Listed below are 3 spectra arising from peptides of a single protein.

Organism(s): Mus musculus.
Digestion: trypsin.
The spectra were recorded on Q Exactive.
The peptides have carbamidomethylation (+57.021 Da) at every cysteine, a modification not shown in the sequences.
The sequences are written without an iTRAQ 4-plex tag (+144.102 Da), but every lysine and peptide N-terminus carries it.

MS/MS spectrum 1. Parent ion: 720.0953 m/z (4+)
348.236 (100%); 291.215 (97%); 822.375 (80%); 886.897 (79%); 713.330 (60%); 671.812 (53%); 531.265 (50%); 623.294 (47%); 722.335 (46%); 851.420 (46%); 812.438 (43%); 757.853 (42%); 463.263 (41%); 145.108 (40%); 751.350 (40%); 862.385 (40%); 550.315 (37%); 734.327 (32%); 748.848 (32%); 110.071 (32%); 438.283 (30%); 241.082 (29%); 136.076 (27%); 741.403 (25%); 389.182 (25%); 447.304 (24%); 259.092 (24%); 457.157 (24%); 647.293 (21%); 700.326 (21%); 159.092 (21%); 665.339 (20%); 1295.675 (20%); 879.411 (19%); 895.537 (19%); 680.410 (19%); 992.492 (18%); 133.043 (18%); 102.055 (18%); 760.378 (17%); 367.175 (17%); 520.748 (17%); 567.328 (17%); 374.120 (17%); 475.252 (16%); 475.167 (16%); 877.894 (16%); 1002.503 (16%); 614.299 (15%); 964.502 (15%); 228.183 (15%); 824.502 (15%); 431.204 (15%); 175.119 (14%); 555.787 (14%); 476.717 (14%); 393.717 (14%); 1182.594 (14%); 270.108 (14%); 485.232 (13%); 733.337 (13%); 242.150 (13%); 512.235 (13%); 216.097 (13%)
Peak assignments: 291.215: y1 +K, 348.236: y2 +G, 463.263: y3 +D, 623.294: y4 +C, 751.350: y5 +Q, 879.411: y6 +Q, 992.492: y7 +L, 531.265: b4, 741.403: b6 +PL, 812.438: b7 +A, 475.252: b8^2 +H, 614.299: b10^2 +YD, 671.812: b11^2 +D, 722.335: b12^2 +T, 757.853: b13^2 +A, 822.375: b14^2 +E, 886.897: b15^2 +E, 733.337: y5-H2O, 734.327: y5-NH3, 367.175: y5-H2O^2, 862.385: y6-NH3, 431.204: y6-H2O^2, 713.330: b12-H2O^2, 748.848: b13-H2O^2, 877.894: b15-H2O^2, 241.082: internal EE-H2O, 242.150: internal LQ, 259.092: internal EE, 102.055: imm(E), 110.071: imm(H), 133.043: imm(C(cam)), 136.076: imm(Y), 145.108: cleaved tag
Best candidate: NASNPLAHYDDTAEEILQQCDGK
Reliability: 99%

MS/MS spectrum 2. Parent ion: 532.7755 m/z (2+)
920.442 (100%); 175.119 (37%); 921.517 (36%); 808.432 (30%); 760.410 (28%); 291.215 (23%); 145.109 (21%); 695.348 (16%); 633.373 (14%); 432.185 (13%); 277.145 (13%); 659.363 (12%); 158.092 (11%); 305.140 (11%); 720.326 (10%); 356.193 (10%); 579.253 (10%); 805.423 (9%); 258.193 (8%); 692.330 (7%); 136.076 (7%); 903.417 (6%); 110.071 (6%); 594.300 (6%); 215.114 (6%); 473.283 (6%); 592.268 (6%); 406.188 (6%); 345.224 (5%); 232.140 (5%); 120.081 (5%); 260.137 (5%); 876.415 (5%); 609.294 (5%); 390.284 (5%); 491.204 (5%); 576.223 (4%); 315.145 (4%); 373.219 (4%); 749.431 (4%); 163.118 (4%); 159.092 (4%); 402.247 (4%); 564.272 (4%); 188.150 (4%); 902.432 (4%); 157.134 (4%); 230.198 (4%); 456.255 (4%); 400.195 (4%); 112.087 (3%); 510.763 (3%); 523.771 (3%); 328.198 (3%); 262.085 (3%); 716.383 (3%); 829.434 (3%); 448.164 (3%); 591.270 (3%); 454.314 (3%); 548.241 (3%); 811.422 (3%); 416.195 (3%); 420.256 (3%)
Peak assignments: 175.119: y1 +R, 232.140: y2 +G, 345.224: y3 +L, 473.283: y4 +Q, 659.363: y5 +W, 760.410: y6 +T, 305.140: b1 +C, 406.188: b2 +T, 592.268: b3 +W, 720.326: b4 +Q, 158.092: y1-NH3, 215.114: y2-NH3, 328.198: y3-NH3, 456.255: y4-NH3, 277.145: a1, 564.272: a3, 692.330: a4, 523.771: p-H2O^2, 416.195: internal TWQ, 112.087: imm(R-NH3), 159.092: imm(W), 145.109: cleaved tag
Best candidate: CTWQLGR
Reliability: 99%

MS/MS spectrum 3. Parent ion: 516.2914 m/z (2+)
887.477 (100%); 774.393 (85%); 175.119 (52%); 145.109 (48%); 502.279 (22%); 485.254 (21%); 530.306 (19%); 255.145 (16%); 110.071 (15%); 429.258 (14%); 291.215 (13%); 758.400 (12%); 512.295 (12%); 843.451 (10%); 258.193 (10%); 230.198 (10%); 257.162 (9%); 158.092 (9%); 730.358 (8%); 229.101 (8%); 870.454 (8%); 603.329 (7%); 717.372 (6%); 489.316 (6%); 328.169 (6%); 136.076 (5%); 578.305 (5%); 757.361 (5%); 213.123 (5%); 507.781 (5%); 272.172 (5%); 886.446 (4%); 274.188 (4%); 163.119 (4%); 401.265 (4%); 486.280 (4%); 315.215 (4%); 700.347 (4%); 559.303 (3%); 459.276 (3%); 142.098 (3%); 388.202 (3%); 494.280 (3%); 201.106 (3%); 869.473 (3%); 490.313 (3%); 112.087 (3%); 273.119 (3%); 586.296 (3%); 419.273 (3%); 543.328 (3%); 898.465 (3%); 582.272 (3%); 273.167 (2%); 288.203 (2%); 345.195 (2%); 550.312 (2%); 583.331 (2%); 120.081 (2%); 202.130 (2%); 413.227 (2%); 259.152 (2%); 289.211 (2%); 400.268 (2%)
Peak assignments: 175.119: y1 +R, 274.188: y2 +V, 502.279: y4 +PM, 603.329: y5 +T, 717.372: y6 +N, 774.393: y7 +G, 258.193: b1 +I, 315.215: b2 +G, 429.258: b3 +N, 530.306: b4 +T, 758.400: b6 +PM, 158.092: y1-NH3, 257.162: y2-NH3, 388.202: y3-NH3, 485.254: y4-NH3, 586.296: y5-NH3, 700.347: y6-NH3, 757.361: y7-NH3, 512.295: b4-H2O, 230.198: a1, 401.265: a3, 507.781: p-NH3^2, 201.106: internal PM-CO, 229.101: internal PM, 273.119: internal GNT, 328.169: internal PMV, 112.087: imm(R-NH3), 145.109: cleaved tag
Best candidate: IGNTPMVR
Reliability: 99%

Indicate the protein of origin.
Cystathionine beta-synthase (Cbs, Q91WT9).

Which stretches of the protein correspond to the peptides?
CTWQLGR (49-55), IGNTPMVR (81-88), NASNPLAHYDDTAEEILQQCDGK (222-244).

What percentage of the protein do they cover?
7% of the protein: 38 of 561 residues.